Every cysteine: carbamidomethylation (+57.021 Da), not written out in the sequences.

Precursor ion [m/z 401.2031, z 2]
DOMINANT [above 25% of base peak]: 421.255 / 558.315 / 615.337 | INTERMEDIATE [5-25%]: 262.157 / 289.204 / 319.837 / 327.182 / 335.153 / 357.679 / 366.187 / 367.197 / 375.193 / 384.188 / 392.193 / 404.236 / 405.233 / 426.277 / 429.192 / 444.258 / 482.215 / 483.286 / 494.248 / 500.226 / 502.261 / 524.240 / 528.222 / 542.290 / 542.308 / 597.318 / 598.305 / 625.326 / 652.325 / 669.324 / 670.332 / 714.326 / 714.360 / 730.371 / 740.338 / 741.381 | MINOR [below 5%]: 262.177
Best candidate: ADGHFVR, probability 0.99
Modifications: none
Measured neutral mass: 800.392 Da
Order not fixed by the main ion series: V6-R7
Fragment annotation:
y3+ 421.255
a5+ 500.226
b5+ 528.222
y4+ 558.315
y5-NH3+ 598.305
y5+ 615.337
y6+ 730.371

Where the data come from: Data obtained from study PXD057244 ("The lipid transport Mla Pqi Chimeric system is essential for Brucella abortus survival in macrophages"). The material is from Brucella abortus. Conditions of this sample: material: cell lysate; extract: Strep-tag affinity pull-down of MpcA (MagStrep XT beads). Proteolysis: trypsin. MS used: timsTOF Pro.